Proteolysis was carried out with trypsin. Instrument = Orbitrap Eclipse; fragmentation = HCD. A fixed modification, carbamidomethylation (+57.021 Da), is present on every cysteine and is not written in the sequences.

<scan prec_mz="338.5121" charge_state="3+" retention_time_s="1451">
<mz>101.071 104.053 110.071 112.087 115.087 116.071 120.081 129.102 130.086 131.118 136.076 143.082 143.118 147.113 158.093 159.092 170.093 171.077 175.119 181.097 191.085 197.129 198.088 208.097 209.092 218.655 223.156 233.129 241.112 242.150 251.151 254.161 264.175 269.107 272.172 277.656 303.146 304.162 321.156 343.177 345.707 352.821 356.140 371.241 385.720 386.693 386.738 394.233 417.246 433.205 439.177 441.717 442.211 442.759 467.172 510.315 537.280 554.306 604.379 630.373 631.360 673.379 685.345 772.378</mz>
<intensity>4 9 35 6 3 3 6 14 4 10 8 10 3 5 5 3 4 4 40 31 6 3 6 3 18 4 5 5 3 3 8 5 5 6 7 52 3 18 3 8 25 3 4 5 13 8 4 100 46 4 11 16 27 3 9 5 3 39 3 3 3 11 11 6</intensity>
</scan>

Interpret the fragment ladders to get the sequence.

The precursor is at m/z 338.5121, its charge is 3+, and its neutral mass is 1012.514 Da.

The y-ion series, read from the C-terminus, with a start of 19.018 (water plus a proton):
y1 175.119: +156.101 = R
y2 304.162: +129.043 = E
y3 417.246: +113.084 = L/I
y4 554.306: +137.060 = H
y5 685.345: +131.039 = M
y6 772.378: +87.033 = S
Step from the last y ion to MH+: 241.14 = possibly L/I + Q

Together the steps give {241.14}SMHLER, with each open stretch written as its mass. Read L as L or I.

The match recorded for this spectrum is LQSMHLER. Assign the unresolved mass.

LQ weighs 241.143, for the gap of 241.14.
Its calculated mass is 1012.512 Da, and the precursor gives 1012.514.

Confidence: 99%
Assignments: y1 (175.12), y2 (304.16), y3 (417.25), y4 (554.31), y4²⁺ (277.66), y5 (685.35), y5²⁺ (343.18), y6 (772.38), y6²⁺ (386.69), b2 (242.15), y1-NH3 (158.09), y4-NH3 (537.28), y7-H2O²⁺ (441.72), b4-H2O (442.21), HL-CO internal (223.16), MH-CO internal (241.11), HL internal (251.15), MH internal (269.11), SMH internal (356.14), Imm-Q (101.07), Imm-M (104.05), Imm-H (110.07), Imm-R-NH3 (112.09)